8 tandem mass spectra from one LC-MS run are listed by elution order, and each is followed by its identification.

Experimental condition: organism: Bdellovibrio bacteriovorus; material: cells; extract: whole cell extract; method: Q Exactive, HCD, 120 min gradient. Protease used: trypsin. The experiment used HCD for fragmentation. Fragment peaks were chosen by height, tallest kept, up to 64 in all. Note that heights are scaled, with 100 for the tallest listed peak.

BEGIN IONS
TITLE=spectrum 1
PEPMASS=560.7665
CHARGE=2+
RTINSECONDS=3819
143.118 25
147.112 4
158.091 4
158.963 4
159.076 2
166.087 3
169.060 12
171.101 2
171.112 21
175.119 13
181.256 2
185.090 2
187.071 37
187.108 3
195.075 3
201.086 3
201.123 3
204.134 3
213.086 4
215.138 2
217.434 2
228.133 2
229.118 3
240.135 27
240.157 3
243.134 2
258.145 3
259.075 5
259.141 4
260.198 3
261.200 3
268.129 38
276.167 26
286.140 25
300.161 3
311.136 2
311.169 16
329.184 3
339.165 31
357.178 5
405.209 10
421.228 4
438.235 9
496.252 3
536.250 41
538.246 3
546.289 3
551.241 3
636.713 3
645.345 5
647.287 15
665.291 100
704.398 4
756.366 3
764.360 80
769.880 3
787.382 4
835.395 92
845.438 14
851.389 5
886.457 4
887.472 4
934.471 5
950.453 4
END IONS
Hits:
  EGVAVEMETR: 0.99
Residues whose order the peaks leave open: none
Peak assignments:
143.118,internal VA-CO
158.091,y1-NH3
159.076,a2
169.060,b2-H2O
171.112,internal VA
175.119,y1
187.071,b2
201.123,internal VE-CO
228.133,internal GVA
229.118,internal VE
258.145,a3
259.141,y2-NH3
268.129,b3-H2O
276.167,y2
286.140,b3
329.184,a4
339.165,b4-H2O
357.178,b4
405.209,y3
438.235,b5-H2O
496.252,y9²⁺
536.250,y4
647.287,y5-H2O
665.291,y5
764.360,y6
835.395,y7
934.471,y8

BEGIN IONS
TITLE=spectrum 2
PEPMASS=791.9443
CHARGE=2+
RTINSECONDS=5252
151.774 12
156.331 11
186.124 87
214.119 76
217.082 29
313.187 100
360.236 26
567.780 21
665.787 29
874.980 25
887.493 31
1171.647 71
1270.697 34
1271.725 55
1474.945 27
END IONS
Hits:
  NVVVNGLVLAEDGRK: 0.90
Residues whose order the peaks leave open: N1-V2, N5-L7, V8-D12, G13-K15
Peak assignments:
186.124,a2
214.119,b2
313.187,b3
360.236,y3
887.493,y8
1171.647,y11

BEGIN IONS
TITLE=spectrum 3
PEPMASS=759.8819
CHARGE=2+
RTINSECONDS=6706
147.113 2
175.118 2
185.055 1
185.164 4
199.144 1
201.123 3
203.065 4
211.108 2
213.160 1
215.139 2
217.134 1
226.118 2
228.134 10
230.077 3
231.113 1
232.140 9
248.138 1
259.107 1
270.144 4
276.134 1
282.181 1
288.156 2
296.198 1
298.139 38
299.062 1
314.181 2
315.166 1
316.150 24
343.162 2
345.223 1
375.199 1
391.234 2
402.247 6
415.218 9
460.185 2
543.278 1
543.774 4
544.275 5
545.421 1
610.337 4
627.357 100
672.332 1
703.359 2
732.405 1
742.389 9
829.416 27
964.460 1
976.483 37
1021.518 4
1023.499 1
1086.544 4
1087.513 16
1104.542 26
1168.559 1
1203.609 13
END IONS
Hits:
  DSIVQFSDPQGLGR: 0.99
Residues whose order the peaks leave open: D1-S2, P9-Q10
Peak assignments:
175.118,y1
185.055,b2-H2O
185.164,internal IV-CO
201.123,internal SI
203.065,b2
213.160,internal IV
226.118,internal PQ
228.134,internal VQ
232.140,y2
248.138,internal QF-CO
276.134,internal QF
288.156,a3
298.139,b3-H2O
316.150,b3
345.223,y3
375.199,internal VQF
402.247,y4
415.218,b4
543.278,b5
543.774,y10-H2O²⁺
544.275,y10-H2O²⁺ 13C
627.357,y6
672.332,b6-H2O
742.389,y7
829.416,y8
976.483,y9
1087.513,y10-NH3
1104.542,y10
1203.609,y11

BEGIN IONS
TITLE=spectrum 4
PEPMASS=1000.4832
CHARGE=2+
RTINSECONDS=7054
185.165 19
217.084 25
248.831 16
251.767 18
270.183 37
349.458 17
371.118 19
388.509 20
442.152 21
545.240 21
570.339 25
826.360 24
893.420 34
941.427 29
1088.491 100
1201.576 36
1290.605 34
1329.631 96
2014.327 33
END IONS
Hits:
  VLGASGDAGAIFTTNDEYAK: 0.90
Residues whose order the peaks leave open: V1-G3, A4-A8, G9-A10, T13-K20
Peak assignments:
185.165,a2
270.183,b3
941.427,y8
1088.491,y9
1201.576,y10
1329.631,y12

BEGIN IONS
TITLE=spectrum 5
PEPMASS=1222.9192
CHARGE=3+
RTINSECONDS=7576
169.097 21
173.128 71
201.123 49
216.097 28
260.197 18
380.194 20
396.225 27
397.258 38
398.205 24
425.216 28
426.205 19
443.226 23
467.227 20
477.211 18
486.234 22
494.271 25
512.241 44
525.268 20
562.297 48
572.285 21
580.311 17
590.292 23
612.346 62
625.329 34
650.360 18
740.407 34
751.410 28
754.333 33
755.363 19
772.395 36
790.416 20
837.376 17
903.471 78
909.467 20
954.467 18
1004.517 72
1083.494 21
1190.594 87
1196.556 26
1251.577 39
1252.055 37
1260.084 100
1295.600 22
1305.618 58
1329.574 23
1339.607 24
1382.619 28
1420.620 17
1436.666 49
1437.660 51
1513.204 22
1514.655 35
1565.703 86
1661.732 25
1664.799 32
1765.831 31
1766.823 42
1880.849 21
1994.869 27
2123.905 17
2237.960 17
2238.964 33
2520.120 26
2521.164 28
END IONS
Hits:
  SISQGGLFLSSAPALNENDTVEMDWTYQSQHIK: 0.99
Residues whose order the peaks leave open: S1-I2, S3-F8, P13-L15, S29-Q30, I32-K33
Peak assignments:
169.097,internal AP
173.128,a2
201.123,b2
216.097,internal SQ
260.197,y2
396.225,internal PALN
397.258,y3
398.205,b4-H2O
443.226,y7-H2O²⁺
512.241,b6-H2O
525.268,internal PALNE
612.346,y5
625.329,b7-H2O
740.407,y6
772.395,b8-H2O
790.416,b8
903.471,y7
1004.517,y8
1190.594,y9
1251.577,y21-NH3²⁺
1260.084,y21²⁺
1295.600,y22²⁺
1305.618,y10
1382.619,y24²⁺
1436.666,y11
1437.660,y11 13C
1565.703,y12
1664.799,y13
1765.831,y14
1766.823,y14 13C
1880.849,y15
1994.869,y16
2123.905,y17
2237.960,y18
2238.964,y18 13C

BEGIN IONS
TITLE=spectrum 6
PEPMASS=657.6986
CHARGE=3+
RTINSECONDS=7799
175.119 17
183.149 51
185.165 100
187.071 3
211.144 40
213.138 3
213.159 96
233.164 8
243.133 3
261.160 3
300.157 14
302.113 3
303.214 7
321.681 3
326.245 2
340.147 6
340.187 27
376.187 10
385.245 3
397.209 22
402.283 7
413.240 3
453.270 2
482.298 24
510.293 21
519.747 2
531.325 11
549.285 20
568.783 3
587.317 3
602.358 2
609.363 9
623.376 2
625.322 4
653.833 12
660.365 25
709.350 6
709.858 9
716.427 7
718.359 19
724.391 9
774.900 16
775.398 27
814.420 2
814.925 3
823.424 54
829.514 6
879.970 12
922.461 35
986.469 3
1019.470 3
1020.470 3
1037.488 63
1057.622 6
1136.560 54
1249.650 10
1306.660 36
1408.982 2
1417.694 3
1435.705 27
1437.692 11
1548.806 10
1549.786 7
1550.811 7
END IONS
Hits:
  VIIPLEGLVDFDEEVKR: 0.99
Residues whose order the peaks leave open: V1-I2
Peak assignments:
175.119,y1
183.149,internal IP-CO
185.165,a2
187.071,internal EG
211.144,internal IP
213.159,b2
243.133,internal LE
300.157,internal LEG
303.214,y2
321.681,y5-H2O²⁺
326.245,b3
340.187,internal PLE
397.209,internal PLEG
402.283,y3
413.240,internal LEGL
453.270,internal IPLE
510.293,internal PLEGL
531.325,y4
549.285,y14³⁺
568.783,y9²⁺
609.363,internal PLEGLV
625.322,y10²⁺
653.833,y11²⁺
660.365,y5
709.350,y12-H2O²⁺
718.359,y12²⁺
774.900,y13²⁺
775.398,y6
814.420,y14-H2O²⁺
814.925,y14-H2O²⁺ 13C
823.424,y14²⁺
879.970,y15²⁺
922.461,y7
1019.470,y8-H2O
1020.470,y8-NH3
1037.488,y8
1136.560,y9
1249.650,y10
1306.660,y11
1417.694,y12-H2O
1435.705,y12
1548.806,y13

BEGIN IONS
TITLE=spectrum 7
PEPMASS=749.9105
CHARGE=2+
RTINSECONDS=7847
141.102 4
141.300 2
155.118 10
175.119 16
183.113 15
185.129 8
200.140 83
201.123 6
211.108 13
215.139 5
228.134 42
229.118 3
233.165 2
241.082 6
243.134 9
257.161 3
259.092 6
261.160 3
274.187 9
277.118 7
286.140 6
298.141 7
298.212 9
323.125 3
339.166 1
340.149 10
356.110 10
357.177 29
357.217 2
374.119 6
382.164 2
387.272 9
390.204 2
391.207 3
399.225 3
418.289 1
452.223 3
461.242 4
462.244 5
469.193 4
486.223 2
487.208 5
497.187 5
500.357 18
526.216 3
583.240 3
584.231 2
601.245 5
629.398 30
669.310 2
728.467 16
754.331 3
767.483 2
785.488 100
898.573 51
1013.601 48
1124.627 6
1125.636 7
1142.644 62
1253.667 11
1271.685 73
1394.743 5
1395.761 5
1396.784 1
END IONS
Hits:
  NLEEDLGVELLVR: 0.99
Residues whose order the peaks leave open: N1-L2
Peak assignments:
175.119,y1
200.140,a2
201.123,internal DL-CO
211.108,b2-NH3
215.139,internal LE-CO
228.134,b2
229.118,internal DL
241.082,internal EE-H2O
243.134,internal LE
257.161,y2-NH3
259.092,internal EE
274.187,y2
286.140,internal DLG
339.166,b3-H2O
340.149,b3-NH3
356.110,internal EED-H2O
357.177,b3
374.119,internal EED
387.272,y3
399.225,internal LGVE
469.193,b4-NH3
486.223,b4
500.357,y4
583.240,b5-H2O
601.245,b5
629.398,y5
728.467,y6
754.331,b7-NH3
767.483,y7-H2O
785.488,y7
898.573,y8
1013.601,y9
1124.627,y10-H2O
1125.636,y10-H2O 13C
1142.644,y10
1253.667,y11-H2O
1271.685,y11

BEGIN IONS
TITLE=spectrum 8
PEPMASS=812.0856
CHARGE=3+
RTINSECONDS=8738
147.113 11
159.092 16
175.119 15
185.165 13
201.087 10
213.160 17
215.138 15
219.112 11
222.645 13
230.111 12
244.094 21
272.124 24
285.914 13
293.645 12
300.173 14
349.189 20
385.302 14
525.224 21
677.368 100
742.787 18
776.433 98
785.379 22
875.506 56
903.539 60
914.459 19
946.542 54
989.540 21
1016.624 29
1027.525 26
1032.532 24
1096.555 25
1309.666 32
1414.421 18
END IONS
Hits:
  VGDVDLWEINEAFAVVTQVAMK: 0.90
Residues whose order the peaks leave open: V1-D3, D5-W7, E8-I9, N10-F13, T17-V19, A20-M21
Peak assignments:
147.113,y1
159.092,W immonium
201.087,internal EA
219.112,internal AF
244.094,internal NE
272.124,b3
300.173,internal LW
349.189,y3
677.368,y6
776.433,y7
785.379,b7
875.506,y8
946.542,y9
1027.525,b9
1032.532,y18²⁺